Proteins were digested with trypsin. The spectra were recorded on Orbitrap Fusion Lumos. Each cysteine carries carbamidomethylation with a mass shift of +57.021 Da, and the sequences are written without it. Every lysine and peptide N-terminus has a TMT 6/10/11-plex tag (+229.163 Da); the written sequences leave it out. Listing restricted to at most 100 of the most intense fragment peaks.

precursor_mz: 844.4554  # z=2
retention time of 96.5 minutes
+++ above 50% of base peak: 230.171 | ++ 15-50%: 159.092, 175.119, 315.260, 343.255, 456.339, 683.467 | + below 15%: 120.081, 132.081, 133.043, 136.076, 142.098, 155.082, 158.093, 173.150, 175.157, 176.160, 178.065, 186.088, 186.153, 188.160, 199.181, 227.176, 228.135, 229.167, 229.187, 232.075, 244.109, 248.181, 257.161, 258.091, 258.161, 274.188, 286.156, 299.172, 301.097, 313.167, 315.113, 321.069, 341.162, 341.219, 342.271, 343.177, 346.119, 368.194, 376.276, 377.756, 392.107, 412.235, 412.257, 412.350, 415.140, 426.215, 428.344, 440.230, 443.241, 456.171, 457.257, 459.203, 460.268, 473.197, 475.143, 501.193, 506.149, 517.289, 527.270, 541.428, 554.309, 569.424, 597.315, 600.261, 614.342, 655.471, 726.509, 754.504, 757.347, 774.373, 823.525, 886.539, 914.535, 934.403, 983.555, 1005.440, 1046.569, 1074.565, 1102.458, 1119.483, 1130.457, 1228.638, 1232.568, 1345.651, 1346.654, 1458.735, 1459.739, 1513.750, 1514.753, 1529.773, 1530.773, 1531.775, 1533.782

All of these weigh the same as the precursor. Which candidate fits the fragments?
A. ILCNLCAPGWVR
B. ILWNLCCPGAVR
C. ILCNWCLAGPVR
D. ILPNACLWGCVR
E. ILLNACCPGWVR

Which one? E, ILLNACCPGWVR.

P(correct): 99%
Fragment annotation:
y1+	175.119
y2+	274.188
y3+	460.268
y4+	517.289
y5+	614.342
y6+	774.373
y7+	934.403
y8+	1005.440
y9+	1119.483
y10+	1232.568
y11+	1345.651
b1+	343.255
b2+	456.339
b3+	569.424
b4+	683.467
b5+	754.504
b6+	914.535
b7+	1074.565
b9+	1228.638
y1-NH3+	158.093
y2-NH3+	257.161
y3-NH3+	443.241
y5-NH3+	597.315
y6-NH3+	757.347
y9-NH3+	1102.458
a1+	315.260
a2+	428.344
a3+	541.428
a4+	655.471
a5+	726.509
a6+	886.539
a7+	1046.569
PG internal	155.082
NA internal	186.088
LL-CO internal	199.181
LL internal	227.176
LN internal	228.135
AC internal	232.075
GW internal	244.109
CP internal	258.091
WV-CO internal	258.161
WV internal	286.156
LNA internal	299.172
CPG internal	315.113
CC internal	321.069
PGW internal	341.162
LLN internal	341.219
GWV internal	343.177
NAC internal	346.119
ACC internal	392.107
LLNA internal	412.257
PGWV internal	440.230
LNAC internal	459.203
CCPG internal	475.143
CPGW internal	501.193
NACC internal	506.149
imm(C(cam))	133.043
imm(W)	159.092
cleaved tag	230.171
y11+ isotope	1346.654